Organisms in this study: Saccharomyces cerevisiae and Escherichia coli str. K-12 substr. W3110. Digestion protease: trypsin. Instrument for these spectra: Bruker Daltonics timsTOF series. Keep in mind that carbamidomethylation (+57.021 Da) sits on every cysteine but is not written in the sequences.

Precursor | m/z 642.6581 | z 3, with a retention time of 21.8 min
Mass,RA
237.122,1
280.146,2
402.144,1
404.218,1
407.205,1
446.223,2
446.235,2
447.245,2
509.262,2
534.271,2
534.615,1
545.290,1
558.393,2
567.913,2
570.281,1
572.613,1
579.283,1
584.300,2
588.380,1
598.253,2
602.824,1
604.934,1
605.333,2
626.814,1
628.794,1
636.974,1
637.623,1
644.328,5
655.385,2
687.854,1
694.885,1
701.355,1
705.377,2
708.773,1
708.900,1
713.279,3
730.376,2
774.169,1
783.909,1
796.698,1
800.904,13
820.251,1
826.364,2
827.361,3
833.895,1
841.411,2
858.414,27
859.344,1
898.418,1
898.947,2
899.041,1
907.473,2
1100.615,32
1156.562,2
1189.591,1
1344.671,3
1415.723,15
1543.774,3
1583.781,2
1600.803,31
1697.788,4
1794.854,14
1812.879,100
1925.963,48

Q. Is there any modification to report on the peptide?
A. No reportable modification.

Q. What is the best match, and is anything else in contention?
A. IPDGQAEDARKAIDAAER - near certain

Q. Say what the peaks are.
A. y4 = 446.24; y10 = 1100.62; y12 +ED = 1344.67; y13 +A = 1415.72; y14 +Q = 1543.77; y15 +G = 1600.80; y15 2+ = 800.90; y15 3+ = 534.27; y16 2+ +D = 858.41; y16 3+ = 572.61; y17 +P = 1812.88; b8 = 826.36; b12 2+ = 626.81; y15-NH3 = 1583.78; y17-H2O = 1794.85; precursor = 1925.96